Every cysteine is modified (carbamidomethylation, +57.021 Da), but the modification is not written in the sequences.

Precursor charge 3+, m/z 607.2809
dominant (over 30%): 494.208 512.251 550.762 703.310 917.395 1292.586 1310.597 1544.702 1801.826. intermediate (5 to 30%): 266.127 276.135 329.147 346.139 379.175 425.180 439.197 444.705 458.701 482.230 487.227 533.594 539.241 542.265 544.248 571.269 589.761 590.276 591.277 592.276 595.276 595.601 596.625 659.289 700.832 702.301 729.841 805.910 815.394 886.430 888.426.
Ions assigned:
482.230  y4
539.241  y5 +G
702.301  y6 +Y
815.394  y7 +L
886.430  y8 +A
512.251  y9++ +H
591.277  y11++ +TG
1310.597  y12 +E
1544.702  y14 +SF
276.135  b2 +QF
1292.586  y12-H2O
346.139  b3-NH3
917.395  b8-NH3
458.701  b8-H2O++
550.762  b10-H2O++
266.127  int(GHA)
425.180  int(ETGH)
Call: QFSFETGHALYGYDGK
Reliability: confident, 99%
PTMs: none
Molecular formula: C84H114N20O26
Share of listed intensity explained: 51%
Bonds covered: 9 of 15
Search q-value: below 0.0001
Measured neutral mass: 1818.821 Da
Residues the ladder does not order: Q1-F2, S3-F4, T6-G7, Y13-K16

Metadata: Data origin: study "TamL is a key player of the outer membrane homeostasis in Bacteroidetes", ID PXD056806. The material is from Flavobacterium johnsoniae. Conditions of this sample: medium: CYE medium. Proteolysis was carried out with trypsin. Spectra from timsTOF Pro.